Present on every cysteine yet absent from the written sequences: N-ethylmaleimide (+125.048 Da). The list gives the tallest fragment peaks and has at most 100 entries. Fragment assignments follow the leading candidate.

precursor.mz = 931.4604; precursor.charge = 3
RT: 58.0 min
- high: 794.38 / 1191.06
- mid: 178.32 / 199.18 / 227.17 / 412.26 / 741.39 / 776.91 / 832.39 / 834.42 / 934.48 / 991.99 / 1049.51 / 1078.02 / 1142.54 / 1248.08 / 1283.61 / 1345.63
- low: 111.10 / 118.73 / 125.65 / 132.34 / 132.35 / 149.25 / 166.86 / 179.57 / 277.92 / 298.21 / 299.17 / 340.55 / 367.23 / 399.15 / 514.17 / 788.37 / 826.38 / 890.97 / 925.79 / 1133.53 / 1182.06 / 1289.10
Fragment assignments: 741.39 y14 2+; 776.91 y15 2+ +A; 834.42 y16 2+ +D; 890.97 y17 2+ +L; 934.48 y18 2+ +S; 991.99 y19 2+ +D; 1049.51 y20 2+ +D; 1078.02 y21 2+ +G; 1142.54 y22 2+ +E; 1191.06 y23 2+ +P; 1248.08 y24 2+ +N; 832.39 y24 3+; 1283.61 y25 2+ +A; 227.17 b2 +LL; 298.21 b3 +A; 412.26 b4 +N; 1133.53 y22-H2O 2+; 1182.06 y23-H2O 2+; 199.18 a2; 925.79 prec-NH3 3+; 299.17 internal LAN; 399.15 internal PEGD
Best candidate: LLANPEGDDSLDAPSSLARPTPAEEAR (highly likely, 90%)
Modified residues: none; Formula: C117H190N34O45; Calculated monoisotopic mass: 2791.3624 Da; Precursor error: -1.1 ppm; Intensity explained: 75%; Protein's organism: Rhodotorula toruloides; Measured neutral mass: 2791.359 Da

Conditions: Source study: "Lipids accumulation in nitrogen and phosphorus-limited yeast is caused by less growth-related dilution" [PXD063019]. Species in the dataset: Yarrowia lipolytica and Rhodotorula toruloides. Recorded for this sample: strain: IFO0880; material: cells; method: label-free data-dependent acquisition, Orbitrap Fusion Lumos. Proteins were cut into peptides with trypsin. The fragmentation method was HCD.